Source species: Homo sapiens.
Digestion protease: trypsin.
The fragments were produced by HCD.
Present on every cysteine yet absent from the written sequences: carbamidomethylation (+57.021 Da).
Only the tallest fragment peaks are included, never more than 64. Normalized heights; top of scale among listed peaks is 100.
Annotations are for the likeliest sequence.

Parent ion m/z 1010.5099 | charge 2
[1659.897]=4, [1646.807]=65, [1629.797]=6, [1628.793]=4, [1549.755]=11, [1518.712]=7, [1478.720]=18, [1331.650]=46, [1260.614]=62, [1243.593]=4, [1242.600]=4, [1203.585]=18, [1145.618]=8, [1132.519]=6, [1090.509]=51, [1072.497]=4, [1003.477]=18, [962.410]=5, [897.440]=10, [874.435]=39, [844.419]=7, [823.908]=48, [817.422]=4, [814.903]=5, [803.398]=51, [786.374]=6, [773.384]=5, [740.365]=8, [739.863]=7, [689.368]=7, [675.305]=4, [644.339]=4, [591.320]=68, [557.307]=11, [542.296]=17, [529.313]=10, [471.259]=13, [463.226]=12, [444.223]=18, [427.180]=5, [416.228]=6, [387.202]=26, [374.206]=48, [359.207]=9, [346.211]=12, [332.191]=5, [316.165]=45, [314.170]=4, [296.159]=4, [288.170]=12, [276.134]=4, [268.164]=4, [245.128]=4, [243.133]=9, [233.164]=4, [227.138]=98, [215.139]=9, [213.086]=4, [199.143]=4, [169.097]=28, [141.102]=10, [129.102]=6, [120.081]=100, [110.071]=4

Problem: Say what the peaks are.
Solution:
120.081  Imm-F
129.102  y1-H2O
141.102  int(PA-CO)
169.097  int(PA)
199.143  a2
213.086  int(PD)
227.138  b2
245.128  int(FP)
276.134  int(FAG)
316.165  int(FPA)
346.211  a3
374.206  b3
387.202  int(PAFA)
444.223  int(PAFAG)
471.259  b4
542.296  b5
557.307  int(PAFAGL)
591.320  y6
689.368  b6
739.863  y15^2
740.365  y15^2+i
786.374  y8-NH3
803.398  y8
814.903  y17-H2O^2
817.422  b8
823.908  y17^2
874.435  y9
897.440  y18^2
1003.477  y10
1072.497  y11-H2O
1090.509  y11
1203.585  y12
1242.600  y13-H2O
1243.593  y13-NH3
1260.614  y13
1331.650  y14
1478.720  y15
1549.755  y16
1628.793  y17-H2O
1629.797  y17-H2O+i
1646.807  y17

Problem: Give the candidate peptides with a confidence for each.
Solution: [Acetyl]-ALFPAFAGLSEAPDGGSSRK
ID confidence: 99%

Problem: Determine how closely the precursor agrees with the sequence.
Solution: Calc. m/z 1010.5104, error -0.4 ppm.

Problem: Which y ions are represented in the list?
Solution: y6, y8, y9, y10, y11, y12, y13, y14, y15, y16, y17 and y18.